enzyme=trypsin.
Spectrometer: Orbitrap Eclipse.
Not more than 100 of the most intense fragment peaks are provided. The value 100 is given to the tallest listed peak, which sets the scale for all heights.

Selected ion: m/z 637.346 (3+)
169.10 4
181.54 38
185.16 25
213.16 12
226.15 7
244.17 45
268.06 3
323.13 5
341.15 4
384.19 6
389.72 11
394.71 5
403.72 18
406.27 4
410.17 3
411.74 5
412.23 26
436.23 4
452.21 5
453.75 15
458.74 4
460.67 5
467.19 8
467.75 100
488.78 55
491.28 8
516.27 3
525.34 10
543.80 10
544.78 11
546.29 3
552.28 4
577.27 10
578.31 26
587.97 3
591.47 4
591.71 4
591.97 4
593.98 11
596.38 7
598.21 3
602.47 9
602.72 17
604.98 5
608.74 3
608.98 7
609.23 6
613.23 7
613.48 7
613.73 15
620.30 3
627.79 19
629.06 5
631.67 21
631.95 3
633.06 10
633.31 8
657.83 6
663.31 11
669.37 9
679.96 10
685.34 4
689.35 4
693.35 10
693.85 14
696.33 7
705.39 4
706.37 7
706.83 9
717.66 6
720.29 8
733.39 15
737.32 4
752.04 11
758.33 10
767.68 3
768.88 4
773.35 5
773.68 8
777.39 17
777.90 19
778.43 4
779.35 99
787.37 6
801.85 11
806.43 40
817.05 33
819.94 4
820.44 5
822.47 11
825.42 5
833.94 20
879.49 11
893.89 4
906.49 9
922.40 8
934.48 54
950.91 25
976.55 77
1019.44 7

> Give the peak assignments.
169.10: int. AP | 226.15: y2-H2O | 244.17: y2 | 394.71: b8-H2O++ | 403.72: b8++ | 411.74: y8++ | 452.21: int. PGPEA | 458.74: b9-H2O++ | 467.75: b9++ | 488.78: y10++ | 516.27: b10++ | 525.34: y5 | 543.80: y11-H2O++ | 544.78: b11++ | 596.38: y6 | 631.67: precursor-NH3+++ | 657.83: b13++ | 669.37: b7 | 693.35: b14++ | 693.85: b14++ isotope | 768.88: b16-NH3++ | 777.39: b16++ | 777.90: b16++ isotope | 778.43: a8 | 806.43: b8 | 822.47: y8 | 825.42: b17-NH3++ | 833.94: b17++ | 879.49: y9 | 906.49: a9 | 934.48: b9 | 976.55: y10

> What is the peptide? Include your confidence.
SGARPLSHQPGPEAPALPK
Posterior probability: 0.99

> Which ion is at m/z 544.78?
The ion b11++ gives the peak at m/z 544.78; it corresponds to the first 11 residues (SGARPLSHQPG), charge 2+.

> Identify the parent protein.
Valine--tRNA ligase (VARS1, P26640), residues 211 to 229.

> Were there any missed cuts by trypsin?
The peptide contains none.